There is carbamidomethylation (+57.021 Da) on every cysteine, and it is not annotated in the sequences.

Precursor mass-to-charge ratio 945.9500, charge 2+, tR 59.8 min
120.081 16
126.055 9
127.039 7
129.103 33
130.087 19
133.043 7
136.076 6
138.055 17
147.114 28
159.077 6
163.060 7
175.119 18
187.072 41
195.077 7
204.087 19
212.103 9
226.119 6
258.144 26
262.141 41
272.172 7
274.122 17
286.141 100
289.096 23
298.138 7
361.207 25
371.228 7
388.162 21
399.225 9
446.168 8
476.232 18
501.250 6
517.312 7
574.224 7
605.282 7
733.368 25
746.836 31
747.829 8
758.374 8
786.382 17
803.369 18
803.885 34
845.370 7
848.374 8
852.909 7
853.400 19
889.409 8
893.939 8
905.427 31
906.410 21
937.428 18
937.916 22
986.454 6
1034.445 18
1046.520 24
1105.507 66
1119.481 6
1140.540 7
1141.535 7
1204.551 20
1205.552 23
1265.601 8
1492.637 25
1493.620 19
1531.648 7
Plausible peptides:
* GEVICQVAEGDKEDVDK, probability 99%
Molecular formula: C77H127N21O32S | Monoisotopic mass: 1889.8677 Da | Mass error: +9.4 ppm | Bond coverage: 13 of 16 | Taxon: Homo sapiens | Measured neutral mass: 1889.885 Da | Residues whose order the peaks leave open: G1-E2, C5-Q6, G10-D11
Labelled peaks:
ion	m/z
b(3)	286.141
y(10)	1105.507
y(2)	262.141
b(2)	187.072
y(1)-H2O	129.103
y(13)^2	746.836
y(8)	905.427
y(1)	147.114
a(3)	258.144
y(13)	1492.637
y(3)	361.207
y(6)	733.368
int CQ	289.096
y(11) iso1	1205.552
int CQV	388.162
y(11)	1204.551
y(1)-NH3	130.087
y(4)	476.232
y(14)^2	803.369
p-NH3^2	937.428
y(9)	1034.445
int IC	274.122
b(7)	786.382
b(4)	399.225
a(4)	371.228
Imm-C(cam)	133.043
y(15)^2	852.909
y(5)	605.282
b(9)	986.454
a(2)	159.077
int VICQ	501.250

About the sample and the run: The sample is from Homo sapiens. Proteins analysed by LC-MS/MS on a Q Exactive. Sample details: method: Q Exactive, LC-MS/MS. Frag. method: HCD.